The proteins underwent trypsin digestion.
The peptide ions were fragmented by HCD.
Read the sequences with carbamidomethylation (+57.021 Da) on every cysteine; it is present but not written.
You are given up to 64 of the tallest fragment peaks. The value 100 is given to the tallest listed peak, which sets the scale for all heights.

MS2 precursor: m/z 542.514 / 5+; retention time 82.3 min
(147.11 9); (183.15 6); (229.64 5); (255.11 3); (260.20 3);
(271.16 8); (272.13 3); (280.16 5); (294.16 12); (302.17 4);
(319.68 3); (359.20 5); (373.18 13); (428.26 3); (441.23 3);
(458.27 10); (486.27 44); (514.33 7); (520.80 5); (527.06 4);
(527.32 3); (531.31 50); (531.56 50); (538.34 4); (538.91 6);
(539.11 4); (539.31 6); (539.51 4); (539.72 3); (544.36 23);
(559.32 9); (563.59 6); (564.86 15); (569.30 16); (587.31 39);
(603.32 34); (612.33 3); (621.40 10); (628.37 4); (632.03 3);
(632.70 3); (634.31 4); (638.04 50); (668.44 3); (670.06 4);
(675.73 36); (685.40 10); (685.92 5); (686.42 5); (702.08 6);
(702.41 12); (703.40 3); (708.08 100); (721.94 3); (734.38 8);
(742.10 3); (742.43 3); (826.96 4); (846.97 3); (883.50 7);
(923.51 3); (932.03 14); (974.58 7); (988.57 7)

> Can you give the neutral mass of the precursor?
The neutral mass is 2707.534 Da, from (m/z − 1.00728) × 5.

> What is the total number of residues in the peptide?
The peptide has 25 residues.

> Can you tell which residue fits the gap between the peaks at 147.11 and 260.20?
Delta = 113.09; match: leucine or isoleucine (L/I) (residue mass 113.08).

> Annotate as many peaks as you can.
147.11	y(1)
260.20	y(2)
514.33	y(10)^2
564.86	y(11)^2
621.40	y(12)^2
685.92	y(13)^2
638.04	y(18)^3
675.73	y(19)^3
708.08	y(20)^3
272.13	b(2)
373.18	b(3)
486.27	b(4)
587.31	b(5)
294.16	b(5)^2
734.38	b(13)^2
255.11	b(2)-17
569.30	b(5)-18
458.27	a(4)
559.32	a(5)
538.91	p-18^5
539.11	p-17^5
428.26	int. TGLR
539.31	p-17^5 isotope
539.51	p-17^5 2nd isotope
539.72	p-17^5 3rd isotope
686.42	y(13)^2 isotope

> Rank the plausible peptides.
DRTLTPLGREQAELTGLRLASLGLK - high, 99%

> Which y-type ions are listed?
y1, y2, y10, y11, y12, y13, y18, y19 and y20.

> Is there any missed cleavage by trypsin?
3 missed: after R2, R9 and R18.

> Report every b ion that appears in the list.
b2, b3, b4, b5 and b13.